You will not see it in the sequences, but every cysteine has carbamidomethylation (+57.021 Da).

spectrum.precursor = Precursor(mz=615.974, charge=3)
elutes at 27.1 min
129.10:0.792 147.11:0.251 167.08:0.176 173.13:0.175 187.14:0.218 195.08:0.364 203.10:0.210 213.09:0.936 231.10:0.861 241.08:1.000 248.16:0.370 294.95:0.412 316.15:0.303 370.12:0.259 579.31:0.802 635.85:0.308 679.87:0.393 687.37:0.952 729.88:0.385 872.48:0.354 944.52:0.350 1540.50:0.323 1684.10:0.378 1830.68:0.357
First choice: EEETSIDVAGKPNEVTK
Estimated confidence: very likely, 90%
Modifications: none | Bonds covered: 7 of 16 | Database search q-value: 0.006 | Organism: Homo sapiens | Stretches of unproven order: T4-S5, D7-A9, G10-K11, P12-V15
Marked peaks:
129.10 → y1-18
147.11 → y1
231.10 → a2
241.08 → b2-18
248.16 → y2
316.15 → internal-SID
370.12 → b3-18
579.31 → y11(2+)
635.85 → y12(2+)
687.37 → y6
729.88 → y14(2+)
872.48 → y8

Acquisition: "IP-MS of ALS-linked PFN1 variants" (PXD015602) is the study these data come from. The sample was prepared from Homo sapiens. Digestion protease: trypsin. Instrument: Q Exactive, HCD.